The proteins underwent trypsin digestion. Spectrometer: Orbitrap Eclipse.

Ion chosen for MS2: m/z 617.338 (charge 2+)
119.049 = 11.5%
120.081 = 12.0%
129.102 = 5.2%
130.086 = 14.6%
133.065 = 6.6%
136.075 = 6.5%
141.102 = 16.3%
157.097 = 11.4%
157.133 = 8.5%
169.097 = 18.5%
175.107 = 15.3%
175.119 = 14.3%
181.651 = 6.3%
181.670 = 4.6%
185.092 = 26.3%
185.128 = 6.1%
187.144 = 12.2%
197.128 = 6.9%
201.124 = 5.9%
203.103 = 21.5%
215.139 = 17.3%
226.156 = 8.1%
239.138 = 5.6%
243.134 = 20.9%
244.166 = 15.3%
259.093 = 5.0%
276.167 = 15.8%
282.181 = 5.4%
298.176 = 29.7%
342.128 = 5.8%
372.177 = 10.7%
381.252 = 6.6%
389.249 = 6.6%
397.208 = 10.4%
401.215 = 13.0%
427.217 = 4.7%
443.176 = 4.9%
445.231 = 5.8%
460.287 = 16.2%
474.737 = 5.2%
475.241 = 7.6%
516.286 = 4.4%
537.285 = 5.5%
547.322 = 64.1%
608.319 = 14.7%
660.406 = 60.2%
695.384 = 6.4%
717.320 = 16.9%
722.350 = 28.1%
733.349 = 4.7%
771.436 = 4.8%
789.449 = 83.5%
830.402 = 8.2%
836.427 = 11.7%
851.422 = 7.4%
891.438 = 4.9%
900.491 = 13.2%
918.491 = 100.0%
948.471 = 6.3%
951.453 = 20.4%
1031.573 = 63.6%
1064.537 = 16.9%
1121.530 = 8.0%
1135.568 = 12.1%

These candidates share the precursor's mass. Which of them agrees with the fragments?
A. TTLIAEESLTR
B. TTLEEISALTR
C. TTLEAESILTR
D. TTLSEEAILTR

Which one? B, TTLEEISALTR. Count of matched b and y ions: 7 for A, 12 for B, 9 for C and 7 for D.

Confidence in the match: firm
Matched peaks:
918.491  y8
789.449  y7
547.322  y5
1031.573  y9
660.406  y6
298.176  b3-H2O
185.092  b2-H2O
203.103  b2
243.134  internal LE
215.139  internal TL
460.287  y4
276.167  y2
175.107  a2
175.119  y1
187.144  internal TL-CO
372.177  internal LEE
157.133  internal AL-CO
197.128  internal TL-H2O
389.249  y3
185.128  internal AL
201.124  internal IS
445.231  b4
259.093  internal EE
771.436  y7-H2O
427.217  b4-H2O
516.286  y9^2+